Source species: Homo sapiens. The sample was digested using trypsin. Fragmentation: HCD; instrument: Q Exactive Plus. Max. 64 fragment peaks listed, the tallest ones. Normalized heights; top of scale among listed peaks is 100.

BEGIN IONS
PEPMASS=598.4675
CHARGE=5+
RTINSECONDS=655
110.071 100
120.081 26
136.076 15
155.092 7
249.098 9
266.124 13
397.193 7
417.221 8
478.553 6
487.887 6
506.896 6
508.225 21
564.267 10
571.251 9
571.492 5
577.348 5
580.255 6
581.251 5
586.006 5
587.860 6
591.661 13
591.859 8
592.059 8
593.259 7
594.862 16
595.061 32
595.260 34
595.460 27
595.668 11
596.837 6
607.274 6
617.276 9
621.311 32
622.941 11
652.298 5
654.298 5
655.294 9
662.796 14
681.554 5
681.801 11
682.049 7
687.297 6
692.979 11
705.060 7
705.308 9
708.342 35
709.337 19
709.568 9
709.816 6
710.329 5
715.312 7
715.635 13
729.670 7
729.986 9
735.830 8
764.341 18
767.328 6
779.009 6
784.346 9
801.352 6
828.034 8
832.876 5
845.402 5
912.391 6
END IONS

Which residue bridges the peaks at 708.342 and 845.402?
The gap comes to 137.060. The residue that fits is histidine (H), residue mass 137.059.

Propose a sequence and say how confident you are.
HQGGQFEQHFQHGGYQYNHSGFGQGR
How sure: firm, 99%

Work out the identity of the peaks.
110.07: immonium H, 120.08: immonium F, 136.08: immonium Y, 249.10: b2-NH3, 266.12: b2, 417.22: y4, 487.89: b12+++, 506.90: b13+++, 508.23: b5, 580.26: b15+++, 594.86: precursor-H2O^5, 595.06: precursor-NH3^5, 595.26: precursor-NH3^5 iso1, 595.46: precursor-NH3^5 iso2, 617.28: y11-NH3++, 621.31: y6, 622.94: b16+++, 655.29: b6, 662.80: b11++, 692.98: y18+++, 708.34: y7, 715.31: b18+++, 735.83: y13++, 764.34: y14++, 784.35: b7, 832.88: y15++, 845.40: y8, 912.39: b8

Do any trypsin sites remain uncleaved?
Zero.

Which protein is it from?
Protein FAM98A (FAM98A, Q8NCA5), residues 489 to 514.

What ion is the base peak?
The ion observed at m/z 110.071 is immonium H. It represents the immonium ion of histidine.